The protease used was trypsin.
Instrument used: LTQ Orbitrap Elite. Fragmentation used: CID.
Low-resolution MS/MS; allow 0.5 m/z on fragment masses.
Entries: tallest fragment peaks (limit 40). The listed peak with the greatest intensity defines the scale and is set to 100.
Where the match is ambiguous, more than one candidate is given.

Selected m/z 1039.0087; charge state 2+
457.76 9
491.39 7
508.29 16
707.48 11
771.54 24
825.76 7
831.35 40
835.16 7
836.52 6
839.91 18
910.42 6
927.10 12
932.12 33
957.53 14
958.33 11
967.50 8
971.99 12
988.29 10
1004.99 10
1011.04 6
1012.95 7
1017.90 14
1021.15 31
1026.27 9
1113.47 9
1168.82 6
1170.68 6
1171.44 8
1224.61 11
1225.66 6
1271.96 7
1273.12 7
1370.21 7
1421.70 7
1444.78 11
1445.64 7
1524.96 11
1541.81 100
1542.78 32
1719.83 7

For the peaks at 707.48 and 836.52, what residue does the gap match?
The observed gap, 129.04, agrees with the residue mass of glutamate (E), 129.04.

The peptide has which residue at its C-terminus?
The residue is arginine (R).

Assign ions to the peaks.
707.48 -> y6 | 836.52 -> y7 +E | 1224.61 -> y11 | 1444.78 -> y13 +GY | 1541.81 -> y14 +P | 771.54 -> y14^2+ | 839.91 -> y15^2+ +H | 932.12 -> y17^2+ +AI | 910.42 -> b9 | 1170.68 -> b11 +FL | 508.29 -> a5 | 1225.66 -> y11 isotope | 1445.64 -> y13 isotope | 1542.78 -> y14 isotope

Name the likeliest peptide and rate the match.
{"VDAIHPGYGFLAENAEFAR": 0.99}

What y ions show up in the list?
y6, y7, y11, y13, y14, y15 and y17.

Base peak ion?
m/z 1541.81: y14, the last 14 residues (PGYGFLAENAEFAR), charge 1+.

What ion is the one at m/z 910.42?
At m/z 910.42: b9, corresponding to the first 9 residues (VDAIHPGYG), charge 1+.